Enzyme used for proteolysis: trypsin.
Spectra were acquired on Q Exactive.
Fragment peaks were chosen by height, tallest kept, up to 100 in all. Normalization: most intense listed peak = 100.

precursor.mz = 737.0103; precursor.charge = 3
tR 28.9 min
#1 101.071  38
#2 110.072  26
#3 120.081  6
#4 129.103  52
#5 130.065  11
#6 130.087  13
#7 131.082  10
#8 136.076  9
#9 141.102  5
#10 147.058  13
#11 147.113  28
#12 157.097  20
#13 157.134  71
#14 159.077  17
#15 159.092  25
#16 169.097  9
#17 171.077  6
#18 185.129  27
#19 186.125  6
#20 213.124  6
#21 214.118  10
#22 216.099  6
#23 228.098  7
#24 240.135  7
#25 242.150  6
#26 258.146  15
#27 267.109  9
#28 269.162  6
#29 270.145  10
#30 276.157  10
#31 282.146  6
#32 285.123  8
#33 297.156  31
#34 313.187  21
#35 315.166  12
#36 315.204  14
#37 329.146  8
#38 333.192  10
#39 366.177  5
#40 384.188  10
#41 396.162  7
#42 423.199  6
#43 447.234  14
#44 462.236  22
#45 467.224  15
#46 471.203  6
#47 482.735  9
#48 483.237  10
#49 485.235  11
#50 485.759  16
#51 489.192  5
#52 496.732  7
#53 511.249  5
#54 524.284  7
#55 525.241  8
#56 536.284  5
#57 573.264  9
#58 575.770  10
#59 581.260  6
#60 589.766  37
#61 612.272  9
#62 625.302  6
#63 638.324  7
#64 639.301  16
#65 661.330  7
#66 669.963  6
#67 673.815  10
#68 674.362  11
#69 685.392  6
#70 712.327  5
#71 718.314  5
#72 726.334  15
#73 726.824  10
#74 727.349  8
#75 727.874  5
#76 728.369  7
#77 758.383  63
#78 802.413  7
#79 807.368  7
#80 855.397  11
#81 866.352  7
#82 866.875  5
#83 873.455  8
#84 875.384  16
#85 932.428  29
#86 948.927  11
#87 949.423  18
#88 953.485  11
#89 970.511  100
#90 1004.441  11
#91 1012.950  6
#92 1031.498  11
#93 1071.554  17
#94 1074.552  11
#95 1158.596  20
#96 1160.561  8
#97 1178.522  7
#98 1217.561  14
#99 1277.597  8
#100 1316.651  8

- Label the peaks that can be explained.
  157.134 → a2+
758.383 → y6+
129.103 → y1-H2O+
101.071 → imm(Q)
589.766 → b10++
297.156 → internal PAQ
932.428 → y7+
147.113 → y1+
185.129 → b2+
110.072 → imm(H)
159.092 → imm(W)
462.236 → y3+
313.187 → b3+
949.423 → y15++ iso1
639.301 → b11++
875.384 → y14++
258.146 → y2-H2O+
1217.561 → y10+
130.087 → y1-NH3+
855.397 → b7+
1031.498 → y8+
948.927 → y15++
1004.441 → y16-NH3++
276.157 → y2+
483.237 → internal PAQW
573.264 → y4-NH3+
267.109 → internal HE
169.097 → internal PA
1277.597 → b11+
525.241 → b9++
661.330 → y5+
1178.522 → b10+
496.732 → b8++
120.081 → imm(F)
423.199 → internal HGEV
242.150 → internal LQ
471.203 → internal C(pam)PAQ
1012.950 → y16++
141.102 → internal PA-CO
866.875 → y14-NH3++

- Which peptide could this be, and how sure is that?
  ALQFHEEHGEVC(pam)PAQWEK (near certain)